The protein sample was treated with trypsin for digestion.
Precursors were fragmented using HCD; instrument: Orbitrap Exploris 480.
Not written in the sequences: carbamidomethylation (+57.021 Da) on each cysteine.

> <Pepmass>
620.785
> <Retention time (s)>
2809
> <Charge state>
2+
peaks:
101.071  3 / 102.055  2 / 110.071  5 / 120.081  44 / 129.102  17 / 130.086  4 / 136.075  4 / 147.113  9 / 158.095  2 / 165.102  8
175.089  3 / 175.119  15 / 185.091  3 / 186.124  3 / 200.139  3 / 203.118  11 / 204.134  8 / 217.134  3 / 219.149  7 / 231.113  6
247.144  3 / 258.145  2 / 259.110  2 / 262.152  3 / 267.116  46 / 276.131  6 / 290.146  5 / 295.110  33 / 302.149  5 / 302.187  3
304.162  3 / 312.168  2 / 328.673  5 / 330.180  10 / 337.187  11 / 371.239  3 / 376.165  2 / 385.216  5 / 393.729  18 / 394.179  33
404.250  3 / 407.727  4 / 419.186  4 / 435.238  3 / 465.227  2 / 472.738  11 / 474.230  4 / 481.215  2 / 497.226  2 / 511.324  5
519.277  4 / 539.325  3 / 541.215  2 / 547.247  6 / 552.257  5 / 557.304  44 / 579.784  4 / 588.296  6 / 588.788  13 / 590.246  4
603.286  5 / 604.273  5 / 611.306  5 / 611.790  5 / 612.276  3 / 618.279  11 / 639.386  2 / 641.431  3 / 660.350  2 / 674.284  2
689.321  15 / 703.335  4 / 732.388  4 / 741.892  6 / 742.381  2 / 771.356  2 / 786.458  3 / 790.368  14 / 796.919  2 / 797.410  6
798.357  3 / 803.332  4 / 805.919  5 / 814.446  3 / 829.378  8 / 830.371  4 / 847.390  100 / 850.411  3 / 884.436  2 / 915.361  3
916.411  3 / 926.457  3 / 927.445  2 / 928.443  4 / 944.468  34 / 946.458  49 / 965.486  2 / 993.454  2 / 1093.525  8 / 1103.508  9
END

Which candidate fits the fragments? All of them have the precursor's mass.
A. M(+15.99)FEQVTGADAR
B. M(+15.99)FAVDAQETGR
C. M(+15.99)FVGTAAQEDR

M(+15.99)FVGTAAQEDR, option C. b and y ions matched in the spectrum: 4 for A, 4 for B and 12 for C.

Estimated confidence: confident, 99%
Annotation: {"175.119": "y1", "290.146": "y2", "419.186": "y3", "547.247": "y4", "618.279": "y5", "689.321": "y6", "790.368": "y7", "847.390": "y8", "946.458": "y9", "1093.525": "y10", "295.110": "b2", "394.179": "b3", "158.095": "y1-NH3", "829.378": "y8-H2O", "928.443": "y9-H2O", "231.113": "b2-CH4SO", "330.180": "b3-CH4SO", "376.165": "b3-H2O", "267.116": "a2", "588.788": "prec-CH4SO^2", "612.276": "prec-NH3^2", "219.149": "FV-CO internal", "247.144": "FV internal", "258.145": "VGT internal", "101.071": "Q immonium", "102.055": "E immonium", "120.081": "F immonium"}